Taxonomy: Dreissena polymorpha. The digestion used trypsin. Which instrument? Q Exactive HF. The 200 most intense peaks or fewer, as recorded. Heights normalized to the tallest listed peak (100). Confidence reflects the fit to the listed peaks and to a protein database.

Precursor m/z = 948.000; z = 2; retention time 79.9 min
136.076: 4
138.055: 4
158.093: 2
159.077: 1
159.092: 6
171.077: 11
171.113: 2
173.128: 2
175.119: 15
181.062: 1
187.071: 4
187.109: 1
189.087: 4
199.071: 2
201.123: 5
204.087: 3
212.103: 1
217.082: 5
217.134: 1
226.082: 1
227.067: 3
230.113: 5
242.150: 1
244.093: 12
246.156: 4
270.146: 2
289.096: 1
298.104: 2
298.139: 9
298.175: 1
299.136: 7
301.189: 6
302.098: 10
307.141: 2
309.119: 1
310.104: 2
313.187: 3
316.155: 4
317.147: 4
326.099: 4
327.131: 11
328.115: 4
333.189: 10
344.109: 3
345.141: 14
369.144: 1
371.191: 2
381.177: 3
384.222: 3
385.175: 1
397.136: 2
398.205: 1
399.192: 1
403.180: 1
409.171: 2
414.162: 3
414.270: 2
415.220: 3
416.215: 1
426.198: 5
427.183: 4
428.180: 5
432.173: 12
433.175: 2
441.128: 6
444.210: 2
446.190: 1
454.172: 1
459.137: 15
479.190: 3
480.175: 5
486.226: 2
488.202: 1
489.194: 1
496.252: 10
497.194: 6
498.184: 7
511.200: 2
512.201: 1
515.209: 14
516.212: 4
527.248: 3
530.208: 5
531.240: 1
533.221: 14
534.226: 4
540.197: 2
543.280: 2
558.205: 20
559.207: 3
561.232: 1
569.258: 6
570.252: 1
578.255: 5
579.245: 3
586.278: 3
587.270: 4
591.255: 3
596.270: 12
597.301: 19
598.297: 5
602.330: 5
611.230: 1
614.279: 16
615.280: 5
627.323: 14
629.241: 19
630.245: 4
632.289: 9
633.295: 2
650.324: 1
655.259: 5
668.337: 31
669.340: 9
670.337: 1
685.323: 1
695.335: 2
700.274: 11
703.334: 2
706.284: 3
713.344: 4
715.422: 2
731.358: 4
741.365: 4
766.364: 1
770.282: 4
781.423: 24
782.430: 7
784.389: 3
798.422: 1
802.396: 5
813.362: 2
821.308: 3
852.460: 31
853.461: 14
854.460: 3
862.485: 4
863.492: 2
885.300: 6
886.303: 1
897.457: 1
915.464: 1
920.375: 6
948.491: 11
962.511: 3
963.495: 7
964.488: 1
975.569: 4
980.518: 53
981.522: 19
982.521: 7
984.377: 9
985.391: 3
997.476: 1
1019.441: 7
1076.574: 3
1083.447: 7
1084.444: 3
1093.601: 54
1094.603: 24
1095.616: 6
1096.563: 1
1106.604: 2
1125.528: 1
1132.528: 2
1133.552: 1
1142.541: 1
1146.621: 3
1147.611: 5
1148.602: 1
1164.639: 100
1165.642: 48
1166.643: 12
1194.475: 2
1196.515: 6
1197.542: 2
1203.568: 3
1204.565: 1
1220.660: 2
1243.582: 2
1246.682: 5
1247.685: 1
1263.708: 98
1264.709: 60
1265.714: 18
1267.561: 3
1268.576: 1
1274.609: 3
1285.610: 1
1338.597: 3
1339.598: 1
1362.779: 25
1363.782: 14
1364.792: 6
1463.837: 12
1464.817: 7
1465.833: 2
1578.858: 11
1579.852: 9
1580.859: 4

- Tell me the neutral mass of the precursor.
  1893.985 Da, found by subtracting 1.00728 from the m/z and multiplying the difference by 2.

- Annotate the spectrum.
  175.119: y1, 246.156: y2, 189.087: b2, 317.147: b3, 432.173: b4, 533.221: b5, 632.289: b6, 731.358: b7, 802.396: b8, 158.093: y1-17, 1146.621: y11-18, 171.077: b2-18, 299.136: b3-18, 414.162: b4-18, 515.209: b5-18, 614.279: b6-18, 713.344: b7-18, 784.389: b8-18, 1096.563: b11-18, 171.113: int(VA), 173.128: int(TV-28), 199.071: int(DT-18), 201.123: int(TV), 212.103: int(TQ-18), 217.082: int(DT), 230.113: int(TQ), 242.150: int(LQ), 244.093: int(QD), 313.187: int(ALQ), 327.131: int(TQD-18), 345.141: int(TQD), 384.222: int(ALQA), 415.220: int(DTVV), 444.210: int(QDTV), 446.190: int(TQDT), 433.175: b4 isotope, 516.212: b5-18 isotope, 534.226: b5 isotope, 615.280: b6-18 isotope, 633.295: b6 isotope

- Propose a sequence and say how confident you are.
  STQDTVVALQALSMFGAR
Confidence: fairly confident

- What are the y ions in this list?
  y1 and y2.

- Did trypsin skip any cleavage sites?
  Missed sites: 0.

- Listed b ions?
  b2, b3, b4, b5, b6, b7 and b8.

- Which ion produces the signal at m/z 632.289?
  That peak, m/z 632.289, is b6: the first 6 residues (STQDTV), charge 1+.